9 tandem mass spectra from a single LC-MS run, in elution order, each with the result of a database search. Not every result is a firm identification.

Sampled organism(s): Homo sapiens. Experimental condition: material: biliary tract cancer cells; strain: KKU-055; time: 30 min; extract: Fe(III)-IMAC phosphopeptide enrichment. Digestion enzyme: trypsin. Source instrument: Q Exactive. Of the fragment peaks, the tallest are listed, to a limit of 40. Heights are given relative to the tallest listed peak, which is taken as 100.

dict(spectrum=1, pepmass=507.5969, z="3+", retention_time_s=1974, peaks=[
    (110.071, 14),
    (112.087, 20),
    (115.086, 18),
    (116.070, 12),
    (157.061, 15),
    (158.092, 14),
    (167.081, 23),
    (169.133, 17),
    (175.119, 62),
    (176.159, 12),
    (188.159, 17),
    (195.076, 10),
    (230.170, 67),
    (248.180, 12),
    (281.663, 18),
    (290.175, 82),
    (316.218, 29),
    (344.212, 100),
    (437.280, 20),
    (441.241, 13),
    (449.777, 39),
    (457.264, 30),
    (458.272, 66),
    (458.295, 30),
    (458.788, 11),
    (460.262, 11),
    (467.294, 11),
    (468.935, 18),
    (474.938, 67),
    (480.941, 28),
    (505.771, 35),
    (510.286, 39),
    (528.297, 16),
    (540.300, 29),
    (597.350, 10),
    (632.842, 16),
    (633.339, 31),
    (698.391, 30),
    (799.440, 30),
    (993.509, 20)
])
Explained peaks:
y1 +R 175.12
y4 +PVS 458.27
y8++ 457.26
b1 +(tmt)-N 344.21
y1-NH3 158.09
y4-NH3 441.24
y5-NH3 597.35
y6-NH3 698.39
y7-NH3 799.44
y10-H3PO4++ 540.30
b3-H3PO4 510.29
a1 316.22
p-H3PO4+++ 474.94
immonium R-NH3 112.09
cleaved tag 230.17
Best match: (tmt)-NPS(ph)PTTRPVSR
Probability correct: 85%
Molecular formula: C58[13C]4H107N19[15N]O22P
Matched intensity: 53%
Bonds covered: 4 of 10

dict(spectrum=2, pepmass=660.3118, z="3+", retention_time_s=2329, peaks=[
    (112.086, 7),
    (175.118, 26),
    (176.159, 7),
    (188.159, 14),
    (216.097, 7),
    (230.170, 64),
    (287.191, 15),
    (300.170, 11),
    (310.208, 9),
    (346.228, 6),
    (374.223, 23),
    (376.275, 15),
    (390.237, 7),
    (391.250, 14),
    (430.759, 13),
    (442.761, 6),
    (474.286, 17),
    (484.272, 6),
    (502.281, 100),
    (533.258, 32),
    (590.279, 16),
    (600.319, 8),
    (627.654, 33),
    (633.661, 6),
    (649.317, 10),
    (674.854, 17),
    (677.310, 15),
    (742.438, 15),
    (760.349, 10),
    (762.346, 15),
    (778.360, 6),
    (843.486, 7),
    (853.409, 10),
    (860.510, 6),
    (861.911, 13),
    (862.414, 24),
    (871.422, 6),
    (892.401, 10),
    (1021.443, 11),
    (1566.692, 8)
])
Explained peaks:
y1 +K(tmt) 376.28
y3++ +SR 310.21
b1 +(tmt)-G 287.19
b3 +MD 533.26
b4 +G 590.28
b5 +S 677.31
b6 +T 778.36
b7 +N 892.40
b8 +E 1021.44
y6-H3PO4 860.51
y6-H3PO4++ 430.76
y11-H3PO4++ 674.85
b6-H2O 760.35
a2 390.24
a5 649.32
p-H3PO4+++ 627.65
immonium R-NH3 112.09
cleaved tag 230.17
Best match: (tmt)-GMDGSTNETAS(ph)SRK(tmt)
Probability correct: 60%
Runners-up: (tmt)-GMDGSTNET(ph)ASSRK(tmt) 25%; (tmt)-GMDGSTNETASS(ph)RK(tmt) 10%

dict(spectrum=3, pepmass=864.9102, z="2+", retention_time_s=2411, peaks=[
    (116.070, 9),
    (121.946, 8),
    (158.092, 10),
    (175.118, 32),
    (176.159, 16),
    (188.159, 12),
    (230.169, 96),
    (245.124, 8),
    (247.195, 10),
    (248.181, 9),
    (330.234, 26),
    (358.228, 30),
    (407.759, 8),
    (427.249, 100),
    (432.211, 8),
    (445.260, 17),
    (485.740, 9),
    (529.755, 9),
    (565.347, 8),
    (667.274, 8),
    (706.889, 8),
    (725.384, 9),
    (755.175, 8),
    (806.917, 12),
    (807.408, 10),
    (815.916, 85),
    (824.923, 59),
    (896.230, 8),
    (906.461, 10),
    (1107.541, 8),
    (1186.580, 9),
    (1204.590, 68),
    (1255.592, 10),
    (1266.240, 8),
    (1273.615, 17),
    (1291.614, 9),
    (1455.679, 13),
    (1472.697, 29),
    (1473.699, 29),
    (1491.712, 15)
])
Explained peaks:
y1 +R 175.12
y10 906.46
y12 +NS 1107.54
y13 +P 1204.59
b1 +(tmt)-Q 358.23
y1-NH3 158.09
y2-NH3 245.12
y13-H2O 1186.58
y14-H3PO4 1273.62
b2-H3PO4 427.25
a1 330.23
p-H3PO4++ 815.92
cleaved tag 230.17
Best match: (tmt)-QS(ph)PNSSSAAASVASR
Probability correct: 85%
Molecular formula: C63[13C]4H115N21[15N]O29P
Matched intensity: 58%
Bonds covered: 5 of 14

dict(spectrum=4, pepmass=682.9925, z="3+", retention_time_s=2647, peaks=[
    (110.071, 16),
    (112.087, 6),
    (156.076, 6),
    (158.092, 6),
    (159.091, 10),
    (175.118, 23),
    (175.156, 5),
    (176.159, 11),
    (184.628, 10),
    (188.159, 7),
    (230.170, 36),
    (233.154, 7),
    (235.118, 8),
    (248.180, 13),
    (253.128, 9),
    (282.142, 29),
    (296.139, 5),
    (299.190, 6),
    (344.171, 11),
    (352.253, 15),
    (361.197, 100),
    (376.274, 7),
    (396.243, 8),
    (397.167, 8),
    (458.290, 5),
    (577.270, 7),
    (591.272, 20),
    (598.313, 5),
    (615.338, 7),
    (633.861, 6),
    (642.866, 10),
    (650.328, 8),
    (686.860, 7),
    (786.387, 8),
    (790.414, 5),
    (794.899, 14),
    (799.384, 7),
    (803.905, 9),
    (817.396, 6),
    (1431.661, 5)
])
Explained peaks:
y1 +R 175.12
y2 +W 361.20
y4 +TD 577.27
b3 +(tmt)-NRD 615.34
y1-NH3 158.09
y2-NH3 344.17
b3-NH3 598.31
b5-H3PO4 799.38
b8-H3PO4++ 686.86
b10-H3PO4++ 794.90
p-H3PO4+++ 650.33
immonium R-NH3 112.09
immonium W 159.09
cleaved tag 230.17
Best match: (tmt)-NRDS(ph)DK(tmt)TDTDWR
Probability correct: 50%
Runners-up: (tmt)-NRDSDK(tmt)T(ph)DTDWR 50%

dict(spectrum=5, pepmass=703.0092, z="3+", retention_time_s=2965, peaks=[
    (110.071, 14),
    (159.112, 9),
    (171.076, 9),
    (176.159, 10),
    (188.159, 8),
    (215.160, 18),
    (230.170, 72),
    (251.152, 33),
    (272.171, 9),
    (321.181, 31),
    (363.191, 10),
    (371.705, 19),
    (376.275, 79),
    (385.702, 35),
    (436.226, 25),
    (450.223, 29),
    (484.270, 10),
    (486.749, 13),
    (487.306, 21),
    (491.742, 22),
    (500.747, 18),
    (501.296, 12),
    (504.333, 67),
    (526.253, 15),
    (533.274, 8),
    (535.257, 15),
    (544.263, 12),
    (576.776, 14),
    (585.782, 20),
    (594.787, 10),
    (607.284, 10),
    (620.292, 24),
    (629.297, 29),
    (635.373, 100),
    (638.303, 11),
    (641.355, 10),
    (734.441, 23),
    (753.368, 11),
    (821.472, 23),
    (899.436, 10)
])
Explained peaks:
y1 +K(tmt) 376.28
y2 +Q 504.33
y3 +M 635.37
y4 +V 734.44
y5 +S 821.47
b2 +(tmt)-RD 501.30
b2++ 251.15
y2-NH3 487.31
b2-NH3 484.27
b4-H3PO4 641.36
b4-H3PO4++ 321.18
b5-H3PO4++ 385.70
b6-H3PO4 899.44
b6-H3PO4++ 450.22
b7-H3PO4++ 500.75
b8-H3PO4++ 544.26
b9-H3PO4++ 594.79
b10-H3PO4++ 638.30
cleaved tag 230.17
Best match: (tmt)-RDAS(ph)EETSTSVMQK(tmt)
Probability correct: 99%
Molecular formula: C77[13C]8H146N21[15N]2O34PS
Matched intensity: 66%
Bonds covered: 6 of 13

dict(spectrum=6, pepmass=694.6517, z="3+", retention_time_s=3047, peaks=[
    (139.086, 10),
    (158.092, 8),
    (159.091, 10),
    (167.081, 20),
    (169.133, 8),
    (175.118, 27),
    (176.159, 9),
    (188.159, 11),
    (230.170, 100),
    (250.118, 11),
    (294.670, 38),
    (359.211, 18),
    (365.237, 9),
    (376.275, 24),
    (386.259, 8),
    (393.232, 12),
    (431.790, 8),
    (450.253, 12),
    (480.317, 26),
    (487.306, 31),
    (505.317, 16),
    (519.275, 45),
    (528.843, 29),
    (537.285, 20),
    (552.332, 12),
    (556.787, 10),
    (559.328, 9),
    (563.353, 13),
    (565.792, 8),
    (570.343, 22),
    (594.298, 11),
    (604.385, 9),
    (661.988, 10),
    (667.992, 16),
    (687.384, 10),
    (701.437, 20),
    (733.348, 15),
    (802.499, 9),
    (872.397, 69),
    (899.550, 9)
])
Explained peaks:
y1 +R 175.12
y7 872.40
y12++ 733.35
b1 +(tmt)-Y 393.23
b2 +G 450.25
y1-NH3 158.09
b3-H3PO4 519.28
b8-H3PO4++ 556.79
a1 365.24
p-H3PO4+++ 661.99
internal PPQRD 594.30
immonium W 159.09
cleaved tag 230.17
Best match: (tmt)-YGS(ph)PPQRDPNWNGER
Probability correct: 90%
Molecular formula: C84[13C]4H130N26[15N]O30P
Matched intensity: 44%
Bonds covered: 5 of 14

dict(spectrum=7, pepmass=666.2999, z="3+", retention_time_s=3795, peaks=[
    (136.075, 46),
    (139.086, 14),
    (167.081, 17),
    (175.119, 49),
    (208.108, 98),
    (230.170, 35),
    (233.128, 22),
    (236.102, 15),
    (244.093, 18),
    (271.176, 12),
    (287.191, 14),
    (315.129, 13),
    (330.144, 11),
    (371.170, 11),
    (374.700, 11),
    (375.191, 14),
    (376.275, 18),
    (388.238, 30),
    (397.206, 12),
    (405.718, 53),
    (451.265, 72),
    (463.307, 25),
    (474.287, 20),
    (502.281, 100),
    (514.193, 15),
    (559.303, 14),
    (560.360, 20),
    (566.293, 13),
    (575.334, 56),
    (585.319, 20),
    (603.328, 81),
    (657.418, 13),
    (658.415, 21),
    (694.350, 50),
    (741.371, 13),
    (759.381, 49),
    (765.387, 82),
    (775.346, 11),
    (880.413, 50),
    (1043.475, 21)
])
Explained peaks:
y1 +R 175.12
y3 +YL 451.27
y4 +D 566.29
y6 +GA 694.35
y7 +A 765.39
y8 +D 880.41
y9 +Y 1043.48
b1 +(tmt)-G 287.19
b2 +T 388.24
b3 +N 502.28
b4 +T 603.33
y2-NH3 271.18
b4-H2O 585.32
b6-H3PO4 759.38
a3 474.29
a4 575.33
internal DAG 244.09
internal DAGA 315.13
immonium Y 136.08
cleaved tag 230.17
Best match: (tmt)-GTNTSS(ph)PYDAGADYLR
Probability correct: 70%
Runners-up: (tmt)-GTNTS(ph)SPYDAGADYLR 25%

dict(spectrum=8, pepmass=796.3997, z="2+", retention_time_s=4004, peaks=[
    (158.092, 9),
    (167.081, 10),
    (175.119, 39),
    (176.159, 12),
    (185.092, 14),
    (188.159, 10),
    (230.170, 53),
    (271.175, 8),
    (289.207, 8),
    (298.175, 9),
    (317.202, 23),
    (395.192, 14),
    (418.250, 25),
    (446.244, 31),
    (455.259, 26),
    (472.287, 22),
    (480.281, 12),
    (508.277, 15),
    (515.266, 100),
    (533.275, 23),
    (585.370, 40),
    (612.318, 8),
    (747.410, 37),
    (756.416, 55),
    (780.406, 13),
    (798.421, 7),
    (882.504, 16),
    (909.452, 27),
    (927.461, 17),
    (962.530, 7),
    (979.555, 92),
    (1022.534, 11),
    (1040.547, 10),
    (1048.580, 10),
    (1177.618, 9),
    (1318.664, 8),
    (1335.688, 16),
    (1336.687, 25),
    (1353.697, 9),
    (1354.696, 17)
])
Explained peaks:
y1 +R 175.12
y4 +PSL 472.29
y5 +L 585.37
y8 +PAE 882.50
y9 +P 979.56
b1 +(tmt)-S 317.20
b2 +E 446.24
y1-NH3 158.09
y2-NH3 271.18
y4-NH3 455.26
y9-NH3 962.53
y10-H3PO4 1048.58
y11-H3PO4 1177.62
b3-H3PO4 515.27
b4-H3PO4 612.32
b6-H3PO4 780.41
b7-H3PO4 909.45
b8-H3PO4 1022.53
a1 289.21
a2 418.25
p-H3PO4++ 747.41
internal PS-H2O 167.08
internal PS 185.09
internal LPS 298.18
internal PPAE 395.19
internal PPAEL 508.28
cleaved tag 230.17
Best match: (tmt)-SES(ph)PPAELPSLR
Probability correct: 99%
Molecular formula: C63[13C]4H112N16[15N]O25P
Matched intensity: 75%
Bonds covered: 7 of 11

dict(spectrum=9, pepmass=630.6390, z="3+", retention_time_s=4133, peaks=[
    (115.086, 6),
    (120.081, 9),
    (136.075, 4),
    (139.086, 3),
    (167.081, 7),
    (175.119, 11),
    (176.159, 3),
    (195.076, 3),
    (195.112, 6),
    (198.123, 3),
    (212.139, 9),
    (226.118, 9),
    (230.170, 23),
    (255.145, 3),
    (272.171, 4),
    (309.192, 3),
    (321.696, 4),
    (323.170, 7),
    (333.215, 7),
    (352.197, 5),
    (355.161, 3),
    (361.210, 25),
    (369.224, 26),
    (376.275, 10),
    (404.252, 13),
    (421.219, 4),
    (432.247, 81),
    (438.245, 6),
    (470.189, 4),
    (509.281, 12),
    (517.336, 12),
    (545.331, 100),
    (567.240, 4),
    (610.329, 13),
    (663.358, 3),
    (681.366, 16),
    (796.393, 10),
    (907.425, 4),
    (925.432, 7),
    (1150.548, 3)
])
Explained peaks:
y1 +R 175.12
y2 +P 272.17
y3 +P 369.22
b1 +(tmt)-M 361.21
b2 +A 432.25
b3 +L 545.33
y2-NH3 255.15
y3-NH3 352.20
y4-H3PO4 438.25
y5-H3PO4 509.28
y6-H3PO4 610.33
y7-H3PO4 681.37
y8-H3PO4 796.39
y9-H3PO4 925.43
y11-H3PO4 1150.55
a1 333.22
a2 404.25
a3 517.34
internal PP 195.11
internal PQ-CO 198.12
internal PQ 226.12
internal PPQ 323.17
internal PQE 355.16
internal PQED 470.19
internal PPQED 567.24
cleaved tag 230.17
Best match: (tmt)-MALPPQEDATAS(ph)PPR
Probability correct: 98%
Molecular formula: C75[13C]4H130N20[15N]O28PS
Matched intensity: 85%
Bonds covered: 6 of 14